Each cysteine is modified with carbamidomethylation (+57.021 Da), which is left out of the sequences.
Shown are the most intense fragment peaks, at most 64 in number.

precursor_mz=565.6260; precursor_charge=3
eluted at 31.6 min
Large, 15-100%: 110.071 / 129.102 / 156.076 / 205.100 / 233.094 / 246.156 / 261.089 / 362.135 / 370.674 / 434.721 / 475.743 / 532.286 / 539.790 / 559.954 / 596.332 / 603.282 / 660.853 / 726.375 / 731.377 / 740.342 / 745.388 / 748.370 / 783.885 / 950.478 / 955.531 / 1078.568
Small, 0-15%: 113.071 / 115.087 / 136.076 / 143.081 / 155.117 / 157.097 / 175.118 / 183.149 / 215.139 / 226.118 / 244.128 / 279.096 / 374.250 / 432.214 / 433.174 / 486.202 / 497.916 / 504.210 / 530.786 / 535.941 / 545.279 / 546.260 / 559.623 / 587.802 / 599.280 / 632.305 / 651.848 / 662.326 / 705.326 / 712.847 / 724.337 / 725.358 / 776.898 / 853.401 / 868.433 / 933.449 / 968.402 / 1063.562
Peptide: KAATMEIPIHGNGEAR
Est. probability: 99%
Bond coverage: 12 of 15 | Protein match: Arfaptin-2 (ARFIP2, P53365) | Protein positions: 8-23 | Protein's organism: Homo sapiens | Observed mass: 1693.856 Da | Stretches of unproven order: M5-E6, P8-I9, G13-E14
Labelled peaks: 950.478 y9; 603.282 y6; 370.674 y7++; 740.342 y7; 475.743 y9++; 110.071 imm. H; 745.388 b7; 246.156 y2; 559.954 prec-NH3+++; 362.135 int TME; 532.286 y10++; 783.885 y15++; 955.531 b9; 233.094 int TM; 748.370 y14++; 205.100 int TM-CO; 261.089 int ME; 244.128 int AAT; 632.305 b6; 433.174 int ATME; 143.081 int AA; 712.847 y13++; 662.326 y12++; 546.260 y5; 115.087 int AA-CO; 559.623 prec-H2O+++; 587.802 y11-H2O++; 725.358 b14++; 432.214 y4; 933.449 y9-NH3; 226.118 int AAT-H2O; 1063.562 y10; 175.118 y1

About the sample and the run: Species sampled: Homo sapiens. MS/MS fragmentation: HCD.